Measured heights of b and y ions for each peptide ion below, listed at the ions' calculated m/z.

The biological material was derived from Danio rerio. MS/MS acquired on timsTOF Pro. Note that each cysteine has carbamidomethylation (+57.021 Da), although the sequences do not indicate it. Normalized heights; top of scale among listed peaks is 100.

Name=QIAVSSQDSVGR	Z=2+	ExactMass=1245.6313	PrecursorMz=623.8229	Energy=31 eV
1118.58 ... 9 = y11
1005.50 ... 100 = y10
934.46 ... 10 = y9
916.44 ... 7 = b9
835.39 ... 45 = y8
748.36 ... 68 = y7
714.38 ... 5 = b7
661.33 ... 40 = y6
586.32 ... 7 = b6
533.27 ... 42 = y5
499.29 ... 2 = b5
418.24 ... 48 = y4
412.26 ... 28 = b4
331.21 ... 8 = y3
313.19 ... 47 = b3
242.15 ... 10 = b2
232.14 ... 10 = y2

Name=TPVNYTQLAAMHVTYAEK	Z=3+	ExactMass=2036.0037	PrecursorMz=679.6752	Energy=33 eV
1120.55 ... 60 = y10
1049.51 ... 28 = y9
968.49 ... 43 = y17++
870.42 ... 10 = y15++
847.43 ... 10 = y7
710.37 ... 14 = y6
611.30 ... 28 = y5
560.78 ... 38 = y10++
510.26 ... 57 = y4
412.22 ... 100 = b4
298.18 ... 58 = b3

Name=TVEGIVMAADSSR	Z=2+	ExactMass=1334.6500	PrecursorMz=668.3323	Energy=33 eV
1135.54 ... 65 = y11
1006.50 ... 47 = y10
949.48 ... 33 = y9
836.39 ... 51 = y8
737.32 ... 40 = y7
606.28 ... 26 = y6
599.34 ... 96 = b6
535.25 ... 100 = y5
500.27 ... 51 = b5
464.21 ... 27 = y4
387.19 ... 62 = b4
349.18 ... 51 = y3
330.17 ... 12 = b3
262.15 ... 27 = y2
201.12 ... 38 = b2

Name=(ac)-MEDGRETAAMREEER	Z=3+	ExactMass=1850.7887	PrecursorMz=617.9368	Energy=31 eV
1134.46 ... 8 = b10
1003.41 ... 18 = b9
932.38 ... 19 = b8
861.34 ... 8 = b7
849.39 ... 17 = y6
839.88 ... 9 = y14++
839.35 ... 34 = b14++
775.35 ... 34 = y13++
774.82 ... 98 = b13++
760.29 ... 19 = b6
718.35 ... 22 = y5
710.30 ... 100 = b12++
645.78 ... 33 = b11++
631.25 ... 47 = b5
611.28 ... 53 = y10++
562.25 ... 20 = y4
546.76 ... 32 = y9++
496.23 ... 21 = y8++
475.15 ... 40 = b4
460.72 ... 59 = y7++
433.20 ... 10 = y3
431.17 ... 35 = b7++
425.20 ... 48 = y6++
418.13 ... 47 = b3
304.16 ... 34 = y2
303.10 ... 34 = b2